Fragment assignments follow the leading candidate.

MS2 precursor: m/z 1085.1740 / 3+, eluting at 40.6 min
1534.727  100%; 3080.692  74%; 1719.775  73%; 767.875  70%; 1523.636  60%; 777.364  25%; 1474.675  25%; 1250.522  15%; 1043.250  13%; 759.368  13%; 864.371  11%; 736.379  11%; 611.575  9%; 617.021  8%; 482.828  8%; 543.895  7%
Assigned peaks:
y7: 777.36
y14: 1534.73
y14 2+: 767.88
b7: 864.37
b11: 1250.52
b13 +SW: 1523.64
b15 +PV: 1719.78
y14-NH3 2+: 759.37
Putative IDs:
1) LMDYGFHGPTMSWPVPGTLM(ox)IEPTESESK: 0.60
Observed mass: 3252.500 Da

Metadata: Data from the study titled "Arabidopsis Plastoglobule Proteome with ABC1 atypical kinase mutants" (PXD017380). This one is from Arabidopsis thaliana. Proteins were digested with trypsin. Data acquired on Q Exactive.